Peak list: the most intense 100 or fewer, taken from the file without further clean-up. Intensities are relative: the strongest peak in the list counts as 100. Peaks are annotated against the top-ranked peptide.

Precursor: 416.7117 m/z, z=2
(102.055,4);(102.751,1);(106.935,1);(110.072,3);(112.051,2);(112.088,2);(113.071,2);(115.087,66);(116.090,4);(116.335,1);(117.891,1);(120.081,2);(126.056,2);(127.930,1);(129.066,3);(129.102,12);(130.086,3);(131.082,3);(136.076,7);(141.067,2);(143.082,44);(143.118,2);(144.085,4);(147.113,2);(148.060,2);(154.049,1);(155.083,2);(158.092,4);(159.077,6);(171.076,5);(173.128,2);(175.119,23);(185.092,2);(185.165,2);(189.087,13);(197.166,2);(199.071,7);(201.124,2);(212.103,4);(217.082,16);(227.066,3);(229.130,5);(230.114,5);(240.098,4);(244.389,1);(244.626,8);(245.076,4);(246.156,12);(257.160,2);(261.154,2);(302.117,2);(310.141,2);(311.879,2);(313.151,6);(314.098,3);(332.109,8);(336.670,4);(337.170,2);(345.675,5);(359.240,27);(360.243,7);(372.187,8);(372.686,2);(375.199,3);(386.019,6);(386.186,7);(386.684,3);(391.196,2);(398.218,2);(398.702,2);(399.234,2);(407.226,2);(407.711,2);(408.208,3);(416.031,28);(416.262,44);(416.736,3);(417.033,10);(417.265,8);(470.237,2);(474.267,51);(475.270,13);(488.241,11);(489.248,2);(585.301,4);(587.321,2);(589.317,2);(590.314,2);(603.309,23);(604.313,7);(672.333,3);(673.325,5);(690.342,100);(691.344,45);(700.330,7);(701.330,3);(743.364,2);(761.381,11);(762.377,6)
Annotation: 102.055: imm E | 112.088: imm R-NH3 | 115.087: a2 | 116.090: a2 13C | 131.082: internal-AS-CO | 141.067: internal-AS-H2O | 143.082: b2 | 144.085: b2 13C | 158.092: y1-NH3 | 159.077: internal-AS | 175.119: y1 | 189.087: internal-SE-CO | 199.071: internal-SE-H2O | 212.103: b3-H2O | 217.082: internal-SE | 227.066: internal-ED-H2O | 229.130: y2-NH3 | 230.114: b3 | 245.076: internal-ED | 246.156: y2 | 314.098: internal-SED-H2O | 332.109: internal-SED | 336.670: y6-H2O^2+ | 337.170: y6-H2O^2+ 13C | 345.675: y6^2+ | 359.240: y3 | 360.243: y3 13C | 372.187: y7-H2O^2+ | 372.686: y7-H2O^2+ 13C | 407.711: precursor-H2O^2+ | 474.267: y4 | 475.270: y4 13C | 585.301: y5-H2O | 603.309: y5 | 604.313: y5 13C | 672.333: y6-H2O | 690.342: y6 | 691.344: y6 13C | 743.364: y7-H2O | 761.381: y7
Top hit: AASEDIAR, probability 99%
Share of listed intensity explained: 68%; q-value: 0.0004; Source protein: Dihydrolipoyl dehydrogenase (C7S16_0432, A0AAW9CXJ0); Protein positions: 443-450; Neutral mass: 831.409 Da

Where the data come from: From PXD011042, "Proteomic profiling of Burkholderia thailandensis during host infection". Species listed for the study: Homo sapiens and Burkholderia thailandensis. The study applies BONCAT labelling (azidonorleucine incorporated through an engineered methionyl-tRNA synthetase, then biotin click chemistry and streptavidin enrichment) to Burkholderia thailandensis. It profiles the bacterial proteome during infection of A549 human lung epithelial cells and compares it with bacterial monoculture in LB. Input lysates and enriched eluates were analysed, with three biological replicates per condition for the quantitative comparison. Experimental condition: extract: total lysate (input); fraction: gel band 10. Protease: trypsin. The measurements were made on Q Exactive.